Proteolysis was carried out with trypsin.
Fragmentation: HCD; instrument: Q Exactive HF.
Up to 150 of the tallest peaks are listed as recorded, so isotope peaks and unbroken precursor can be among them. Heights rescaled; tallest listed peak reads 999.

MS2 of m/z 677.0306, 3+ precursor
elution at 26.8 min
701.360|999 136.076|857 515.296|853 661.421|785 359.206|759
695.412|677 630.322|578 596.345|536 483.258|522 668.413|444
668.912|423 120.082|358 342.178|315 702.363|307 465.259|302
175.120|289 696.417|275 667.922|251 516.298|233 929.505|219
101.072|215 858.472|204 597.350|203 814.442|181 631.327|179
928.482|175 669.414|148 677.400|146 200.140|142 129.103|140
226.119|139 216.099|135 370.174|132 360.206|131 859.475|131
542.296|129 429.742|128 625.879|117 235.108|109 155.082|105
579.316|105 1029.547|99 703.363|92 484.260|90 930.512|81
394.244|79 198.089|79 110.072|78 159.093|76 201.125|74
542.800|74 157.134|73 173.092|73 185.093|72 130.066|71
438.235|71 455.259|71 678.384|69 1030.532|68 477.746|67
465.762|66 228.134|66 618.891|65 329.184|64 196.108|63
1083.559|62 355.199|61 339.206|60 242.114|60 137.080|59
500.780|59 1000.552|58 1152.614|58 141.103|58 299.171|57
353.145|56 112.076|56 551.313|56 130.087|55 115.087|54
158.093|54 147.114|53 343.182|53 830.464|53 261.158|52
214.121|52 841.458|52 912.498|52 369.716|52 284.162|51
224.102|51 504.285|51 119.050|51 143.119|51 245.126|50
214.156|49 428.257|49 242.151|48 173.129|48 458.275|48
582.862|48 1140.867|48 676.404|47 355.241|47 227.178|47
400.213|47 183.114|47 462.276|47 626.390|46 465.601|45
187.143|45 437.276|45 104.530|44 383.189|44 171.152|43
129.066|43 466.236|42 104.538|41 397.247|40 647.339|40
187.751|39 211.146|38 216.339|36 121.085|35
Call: [Carbamidomethyl]-SPQLLVYAATNLADGVPSR (60%)
Annotated peaks: 175.120 = y1; 359.206 = y3; 458.275 = y4; 515.296 = y5; 630.322 = y6; 701.360 = y7; 814.442 = y8; 928.482 = y9; 1029.547 = y10; 830.464 = y16 2+; 242.114 = b2; 370.174 = b3; 483.258 = b4; 596.345 = b5; 695.412 = b6; 858.472 = b7; 929.505 = b8; 1000.552 = b9; 158.093 = y1-NH3; 245.126 = y2-NH3; 1083.559 = y11-NH3; 224.102 = b2-H2O; 353.145 = b3-NH3; 466.236 = b4-NH3; 579.316 = b5-NH3; 841.458 = b7-NH3; 912.498 = b8-NH3; 214.121 = a2; 342.178 = a3; 155.082 = int. AT-H2O; 173.092 = int. AT; 185.093 = int. PS; 198.089 = int. TN-H2O; 200.140 = int. NL-CO; 214.156 = int. QL-CO; 216.099 = int. TN; 226.119 = int. PQ; 227.178 = int. LL; 228.134 = int. NL; 235.108 = int. YA; 242.151 = int. QL; 284.162 = int. VPS; 299.171 = int. NLA; 329.184 = int. TNL; 339.206 = int. PQL; 101.072 = imm(Q); 136.076 = imm(Y); 137.080 = imm(Y) isotope; 343.182 = a3 isotope; 360.206 = y3 isotope; 484.260 = b4 isotope; 516.298 = y5 isotope; 597.350 = b5 isotope; 631.327 = y6 isotope; 696.417 = b6 isotope; 702.363 = y7 isotope; 703.363 = y7 2nd isotope; 859.475 = b7 isotope; 930.512 = b8 isotope